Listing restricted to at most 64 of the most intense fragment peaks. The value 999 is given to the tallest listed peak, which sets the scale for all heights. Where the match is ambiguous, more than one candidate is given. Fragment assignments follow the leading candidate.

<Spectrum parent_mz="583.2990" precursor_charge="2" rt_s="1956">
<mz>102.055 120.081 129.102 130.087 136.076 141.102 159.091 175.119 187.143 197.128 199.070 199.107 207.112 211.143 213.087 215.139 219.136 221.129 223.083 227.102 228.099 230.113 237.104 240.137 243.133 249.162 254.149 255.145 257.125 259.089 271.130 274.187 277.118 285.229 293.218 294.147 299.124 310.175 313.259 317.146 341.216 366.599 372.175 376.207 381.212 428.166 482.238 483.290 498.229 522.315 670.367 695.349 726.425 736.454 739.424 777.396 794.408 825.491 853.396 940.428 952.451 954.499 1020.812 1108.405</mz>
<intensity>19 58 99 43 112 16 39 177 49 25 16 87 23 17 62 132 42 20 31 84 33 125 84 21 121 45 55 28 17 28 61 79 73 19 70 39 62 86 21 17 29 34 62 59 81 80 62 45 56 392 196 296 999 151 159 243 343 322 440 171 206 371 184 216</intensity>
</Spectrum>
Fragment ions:
- 794.408: y7
- 695.349: y6
- 777.396: y7-NH3
- 215.139: a2
- 243.133: b2
- 136.076: imm. Y
- 129.102: y1-H2O
- 310.175: y2
- 381.212: y3
- 372.175: b3
- 130.087: y1-NH3
- 159.091: imm. W
- 102.055: imm. E
Sequence: LEEVGWAAYK
How sure: almost certain
Also possible: n/a
Elemental formula: C55H80N12O16 | Monoisotopic mass: 1164.5815 Da | Error: +1.6 ppm | Explained intensity: 23% | Cleavages seen: 5 of 9 | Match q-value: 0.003 | Taxon: Chlamydomonas reinhardtii | Measured neutral mass: 1164.583 Da | Residues whose order the peaks leave open: L1-E2, G5-A7, Y9-K10

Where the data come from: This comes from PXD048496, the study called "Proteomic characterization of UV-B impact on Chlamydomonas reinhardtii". This sample is of Chlamydomonas reinhardtii origin. The sample: material: cells, membrane-enriched pellet; treatment: UV-B; time: 16 h; medium: High Salt Medium. Protease: trypsin. These spectra were measured on Q Exactive HF.